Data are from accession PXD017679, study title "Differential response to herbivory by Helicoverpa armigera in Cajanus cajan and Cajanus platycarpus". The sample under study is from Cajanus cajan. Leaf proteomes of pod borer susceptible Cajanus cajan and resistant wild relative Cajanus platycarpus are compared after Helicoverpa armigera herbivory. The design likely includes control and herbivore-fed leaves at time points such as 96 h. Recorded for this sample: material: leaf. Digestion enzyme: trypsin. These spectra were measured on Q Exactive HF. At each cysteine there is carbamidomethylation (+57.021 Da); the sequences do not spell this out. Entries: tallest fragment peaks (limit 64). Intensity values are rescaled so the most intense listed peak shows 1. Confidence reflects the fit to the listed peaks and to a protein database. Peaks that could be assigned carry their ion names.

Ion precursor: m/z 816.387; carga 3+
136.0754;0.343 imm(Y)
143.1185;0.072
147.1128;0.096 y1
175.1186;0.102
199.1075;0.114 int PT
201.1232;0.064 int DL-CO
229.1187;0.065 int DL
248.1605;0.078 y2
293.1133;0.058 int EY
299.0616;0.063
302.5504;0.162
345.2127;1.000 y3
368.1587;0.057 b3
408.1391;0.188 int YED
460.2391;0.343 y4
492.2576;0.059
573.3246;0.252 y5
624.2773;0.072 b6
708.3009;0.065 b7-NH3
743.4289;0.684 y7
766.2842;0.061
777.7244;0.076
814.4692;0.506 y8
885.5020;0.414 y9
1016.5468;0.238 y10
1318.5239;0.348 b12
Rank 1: FGYNAATGEYEDLMAAGIIDPTK, secure
PTMs: none
Theoretical neutral mass: 2446.1362 Da
Explained intensity: 89%
Backbone bonds with an ion: 12 of 22
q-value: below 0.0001
From protein: RuBisCO large subunit-binding protein subunit beta, chloroplastic (KK1_014420, A0A151SW31)
Protein's organism: Cajanus cajan
Observed mass: 2446.139 Da